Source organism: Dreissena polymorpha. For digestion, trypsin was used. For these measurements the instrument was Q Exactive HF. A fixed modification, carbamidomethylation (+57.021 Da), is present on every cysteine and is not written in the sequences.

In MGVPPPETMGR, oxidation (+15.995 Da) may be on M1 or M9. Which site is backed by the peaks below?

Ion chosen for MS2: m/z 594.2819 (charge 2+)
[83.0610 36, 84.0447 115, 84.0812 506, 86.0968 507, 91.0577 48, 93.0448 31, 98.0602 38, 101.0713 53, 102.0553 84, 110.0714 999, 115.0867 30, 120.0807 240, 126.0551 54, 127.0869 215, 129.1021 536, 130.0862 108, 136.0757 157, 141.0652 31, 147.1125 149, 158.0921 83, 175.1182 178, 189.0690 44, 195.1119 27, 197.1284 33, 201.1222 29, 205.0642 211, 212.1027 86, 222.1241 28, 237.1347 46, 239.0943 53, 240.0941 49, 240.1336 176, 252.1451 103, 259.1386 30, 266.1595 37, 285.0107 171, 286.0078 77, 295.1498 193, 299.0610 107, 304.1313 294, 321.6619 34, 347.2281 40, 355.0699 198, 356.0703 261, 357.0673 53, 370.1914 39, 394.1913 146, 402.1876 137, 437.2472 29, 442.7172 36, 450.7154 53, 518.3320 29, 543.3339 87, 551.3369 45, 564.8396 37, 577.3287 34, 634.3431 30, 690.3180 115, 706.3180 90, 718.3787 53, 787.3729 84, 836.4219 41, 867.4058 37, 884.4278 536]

Assigned site M1: M(ox)GVPPPETMGR. Compatible with b2 at 205.0642, b3 at 304.1313 and y8 at 884.4278: M1. Not compatible: M9.

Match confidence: 0.98
Labelled peaks: y1 175.12, y6 690.32, y7 787.37, y7(2+) 394.19, y8 884.43, y8(2+) 442.72, b2 205.06, b3 304.13, y1-NH3 158.09, y8-NH3 867.41, b2-CH4SO 141.07, b3-CH4SO 240.13, b7-H2O 706.32, immonium E-H2O 84.04, immonium E 102.06